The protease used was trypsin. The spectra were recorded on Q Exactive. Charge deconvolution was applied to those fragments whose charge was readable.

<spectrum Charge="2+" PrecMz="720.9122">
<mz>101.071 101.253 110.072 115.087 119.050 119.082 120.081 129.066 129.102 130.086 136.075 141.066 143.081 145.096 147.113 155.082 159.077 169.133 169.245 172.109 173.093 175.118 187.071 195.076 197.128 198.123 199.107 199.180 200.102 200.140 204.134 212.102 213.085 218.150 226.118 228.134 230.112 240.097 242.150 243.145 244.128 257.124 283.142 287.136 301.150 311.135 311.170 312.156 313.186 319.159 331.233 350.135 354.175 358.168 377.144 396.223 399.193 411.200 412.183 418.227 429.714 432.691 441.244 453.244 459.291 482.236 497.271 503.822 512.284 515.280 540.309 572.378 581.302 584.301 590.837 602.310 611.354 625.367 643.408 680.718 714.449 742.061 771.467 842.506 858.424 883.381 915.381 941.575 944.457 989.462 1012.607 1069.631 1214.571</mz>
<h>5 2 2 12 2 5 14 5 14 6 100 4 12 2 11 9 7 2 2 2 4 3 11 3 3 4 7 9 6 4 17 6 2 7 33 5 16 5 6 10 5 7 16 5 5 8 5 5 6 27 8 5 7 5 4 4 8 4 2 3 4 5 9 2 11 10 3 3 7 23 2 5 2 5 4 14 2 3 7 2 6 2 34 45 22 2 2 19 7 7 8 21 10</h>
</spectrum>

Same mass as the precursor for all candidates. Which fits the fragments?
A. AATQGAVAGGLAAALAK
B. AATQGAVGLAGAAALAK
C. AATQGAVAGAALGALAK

AATQGAVAGAALGALAK (C). Matched b and y ion counts: 11 for A, 9 for B and 14 for C.

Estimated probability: 0.99
Ions assigned:
147.113 y1
218.150 y2
331.233 y3
459.291 y5
572.378 y6
643.408 y7
714.449 y8
771.467 y9
842.506 y10
941.575 y11
1012.607 y12
1069.631 y13
143.081 b2
244.128 b3
129.102 y1-H2O
130.086 y1-NH3
200.140 y2-H2O
590.837 y14-NH3 2+
226.118 b3-H2O
354.175 b4-H2O
411.200 b5-H2O
412.183 b5-NH3
482.236 b6-H2O
581.302 b7-H2O
115.087 a2
200.102 int(AGA)
228.134 int(GAV)
242.150 int(AVA)
257.124 int(QGA)
287.136 int(TQG)
301.150 int(ATQ)
313.186 int(GAAL)
358.168 int(ATQG)
101.071 imm Q